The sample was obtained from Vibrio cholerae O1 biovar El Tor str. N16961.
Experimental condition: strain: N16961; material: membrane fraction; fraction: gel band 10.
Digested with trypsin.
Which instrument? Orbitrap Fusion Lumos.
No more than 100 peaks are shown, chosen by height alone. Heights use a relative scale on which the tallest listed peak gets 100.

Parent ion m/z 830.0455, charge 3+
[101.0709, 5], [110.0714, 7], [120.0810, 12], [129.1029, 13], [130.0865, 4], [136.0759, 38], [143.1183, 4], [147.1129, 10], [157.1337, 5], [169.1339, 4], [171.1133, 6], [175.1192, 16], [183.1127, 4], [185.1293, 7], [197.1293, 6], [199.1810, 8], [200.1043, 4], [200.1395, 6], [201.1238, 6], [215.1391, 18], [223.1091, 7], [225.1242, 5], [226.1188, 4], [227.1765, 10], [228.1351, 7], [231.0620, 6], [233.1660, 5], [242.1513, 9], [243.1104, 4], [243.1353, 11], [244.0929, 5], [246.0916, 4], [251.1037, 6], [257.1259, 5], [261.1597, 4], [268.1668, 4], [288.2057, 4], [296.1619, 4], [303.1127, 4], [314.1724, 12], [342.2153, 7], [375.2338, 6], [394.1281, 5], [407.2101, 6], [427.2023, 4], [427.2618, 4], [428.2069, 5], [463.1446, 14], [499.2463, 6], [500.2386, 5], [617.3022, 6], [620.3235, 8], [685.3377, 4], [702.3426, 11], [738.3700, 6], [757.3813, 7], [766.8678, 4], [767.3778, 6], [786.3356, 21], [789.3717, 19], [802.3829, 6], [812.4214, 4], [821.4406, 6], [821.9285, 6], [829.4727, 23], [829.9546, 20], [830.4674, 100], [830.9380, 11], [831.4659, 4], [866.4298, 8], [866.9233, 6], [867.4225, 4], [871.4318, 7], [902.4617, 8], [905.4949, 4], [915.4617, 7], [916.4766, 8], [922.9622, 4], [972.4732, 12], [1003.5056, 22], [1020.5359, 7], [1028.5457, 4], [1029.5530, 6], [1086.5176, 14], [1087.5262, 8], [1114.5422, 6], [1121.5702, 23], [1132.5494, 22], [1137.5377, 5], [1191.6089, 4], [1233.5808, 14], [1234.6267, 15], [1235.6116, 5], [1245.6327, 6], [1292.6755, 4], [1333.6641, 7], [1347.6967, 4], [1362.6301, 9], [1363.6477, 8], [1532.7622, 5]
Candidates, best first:
1) DDYSYLGAAGLEFNTNHNVTMR	very strong, 99%
Calculated mass: 2487.1125 Da
Matched intensity: 27%
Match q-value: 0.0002
Source protein: Outer membrane protein OmpA (VC_2213, H9L4R9)
Protein's organism: Vibrio cholerae
Precursor neutral mass: 2487.115 Da
Peak assignments:
ion	m/z
imm. H	110.07
imm. F	120.08
imm. Y	136.08
y1	175.12
int GAA	200.10
b2	231.06
int LGA	242.15
int GAAG	257.13
b3	394.13
y3	407.21
y7-H2O²⁺	427.20
b4-H2O	463.14
y10²⁺	617.30
y5	620.32
y12²⁺	738.37
y6	757.38
y13²⁺	766.87
y14²⁺	802.38
y16²⁺	866.43
y7	871.43
y17²⁺	922.96
y8	972.47
y9	1086.52
y9+i	1087.53
y10	1233.58
y11	1362.63
y13	1532.76